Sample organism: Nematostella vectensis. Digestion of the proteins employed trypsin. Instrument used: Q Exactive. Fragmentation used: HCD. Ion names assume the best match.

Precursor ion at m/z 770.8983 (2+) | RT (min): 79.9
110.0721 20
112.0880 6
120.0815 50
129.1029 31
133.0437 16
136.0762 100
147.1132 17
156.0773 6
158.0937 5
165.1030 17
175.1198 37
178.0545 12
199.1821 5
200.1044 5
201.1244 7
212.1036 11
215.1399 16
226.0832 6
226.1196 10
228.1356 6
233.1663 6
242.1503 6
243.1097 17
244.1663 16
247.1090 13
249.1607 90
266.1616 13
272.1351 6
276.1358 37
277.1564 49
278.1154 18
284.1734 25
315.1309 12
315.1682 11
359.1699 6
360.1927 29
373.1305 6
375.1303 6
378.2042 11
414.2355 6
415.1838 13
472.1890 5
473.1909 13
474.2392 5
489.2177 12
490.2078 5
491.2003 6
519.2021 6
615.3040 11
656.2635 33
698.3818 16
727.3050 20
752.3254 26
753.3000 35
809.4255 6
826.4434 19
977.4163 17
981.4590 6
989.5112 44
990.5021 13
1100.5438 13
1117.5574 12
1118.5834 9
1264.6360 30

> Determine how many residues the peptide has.
12 residues in total.

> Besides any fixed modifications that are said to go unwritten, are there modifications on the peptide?
No, none to report.

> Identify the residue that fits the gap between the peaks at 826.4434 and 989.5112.
The peaks are 163.0678 apart, matching tyrosine (Y) with residue mass 163.0633.

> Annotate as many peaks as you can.
mz,ion
147.1132,y1
284.1734,y2
698.3818,y6
826.4434,y7
989.5112,y8
1117.5574,y9
1264.6360,y10
277.1564,b2
129.1029,y1-H2O
266.1616,y2-H2O
809.4255,y7-NH3
1100.5438,y9-NH3
249.1607,a2
276.1358,internal FQ
110.0721,immonium H
120.0815,immonium F
136.0762,immonium Y

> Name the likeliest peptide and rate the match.
YIFQYQSDVIHK - 0.99

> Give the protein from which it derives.
Vitellogenin (NEMVEDRAFT_v1g205229, A7S177), residues 22 to 33.

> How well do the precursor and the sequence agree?
Error +6.4 ppm vs. calculated m/z 770.8934.